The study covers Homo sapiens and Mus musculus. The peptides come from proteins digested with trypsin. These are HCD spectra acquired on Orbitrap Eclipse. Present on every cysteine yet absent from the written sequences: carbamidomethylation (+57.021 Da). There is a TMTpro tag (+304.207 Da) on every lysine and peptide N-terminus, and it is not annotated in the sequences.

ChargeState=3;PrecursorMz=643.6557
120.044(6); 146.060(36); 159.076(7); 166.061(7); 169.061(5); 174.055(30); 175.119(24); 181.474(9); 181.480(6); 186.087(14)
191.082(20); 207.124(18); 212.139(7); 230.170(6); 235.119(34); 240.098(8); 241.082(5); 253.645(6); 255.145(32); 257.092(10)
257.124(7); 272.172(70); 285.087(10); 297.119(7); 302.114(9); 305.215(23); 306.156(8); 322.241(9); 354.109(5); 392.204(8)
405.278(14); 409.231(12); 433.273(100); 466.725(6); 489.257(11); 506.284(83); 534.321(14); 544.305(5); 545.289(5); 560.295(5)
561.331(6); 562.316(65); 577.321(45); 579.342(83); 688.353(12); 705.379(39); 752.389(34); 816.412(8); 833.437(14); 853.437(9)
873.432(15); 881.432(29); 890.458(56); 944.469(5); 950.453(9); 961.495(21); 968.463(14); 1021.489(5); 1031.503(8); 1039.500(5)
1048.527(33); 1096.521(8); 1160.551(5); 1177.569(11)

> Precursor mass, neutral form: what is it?
Neutral mass: 1927.945 Da; formula: (m/z − 1.00728) × 3.

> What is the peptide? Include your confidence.
QEW(+3.99)ESAGQQAPHPR, strong

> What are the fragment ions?
SA internal 159.08, y_1 175.12, GQ internal 186.09, PH-CO internal 207.12, PH internal 235.12, y_4²⁺ 253.65, y_2-NH3 255.15, QQ internal 257.12, y_2 272.17, cleaved tag 305.22, APH internal 306.16, y_3-NH3 392.20, a_1 405.28, y_3 409.23, b_1 433.27, y_4-NH3 489.26, y_4 506.28, a_2 534.32, b_2-H2O 544.31, b_2-NH3 545.29, y_5-NH3 560.30, b_2 562.32, y_5 577.32, y_6-NH3 688.35, y_6 705.38, b_3 752.39, y_7-NH3 816.41, y_7 833.44, a_4 853.44, y_8-NH3 873.43, b_4 881.43, y_8 890.46, y_9-NH3 944.47, b_5-H2O 950.45, y_9 961.50, b_5 968.46, b_6-H2O 1021.49, y_10-NH3 1031.50, b_6 1039.50, y_10 1048.53, b_7 1096.52, y_11-NH3 1160.55, y_11 1177.57

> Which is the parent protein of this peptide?
Drebrin-like protein (Dbnl, Q62418, Mus musculus), residues 253 to 266.